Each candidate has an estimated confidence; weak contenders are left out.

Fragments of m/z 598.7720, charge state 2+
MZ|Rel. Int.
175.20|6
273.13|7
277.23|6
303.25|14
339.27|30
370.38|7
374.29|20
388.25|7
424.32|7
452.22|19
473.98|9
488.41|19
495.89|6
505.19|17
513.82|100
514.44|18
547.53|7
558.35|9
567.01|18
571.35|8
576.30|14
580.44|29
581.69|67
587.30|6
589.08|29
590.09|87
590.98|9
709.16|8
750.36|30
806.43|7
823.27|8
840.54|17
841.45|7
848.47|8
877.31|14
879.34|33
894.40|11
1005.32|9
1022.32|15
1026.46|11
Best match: GLFEM(ox)DNAQR
Confidence: 0.99
Modifications: oxidation on M5
Calculated monoisotopic mass: 1195.5292 Da
Mass error: +0.2 ppm
Bonds covered: 7 of 9
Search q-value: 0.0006
Fragment ions: y1 = 175.20, y2 = 303.25, y3 = 374.29, y4 = 488.41, y8^2 = 513.82, b5-H2O = 576.30, parent-H2O^2 = 590.09, y6 = 750.36, b7-NH3 = 806.43, b7 = 823.27, b8-NH3 = 877.31, y7 = 879.34, b8 = 894.40, b9 = 1022.32, y8 = 1026.46

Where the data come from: The study covers Bathymodiolus thermophilus and Bathymodiolus azoricus. Experimental condition: material: gill tissue. Protease used: trypsin. MS2 resolution: low (0.5 m/z tolerance).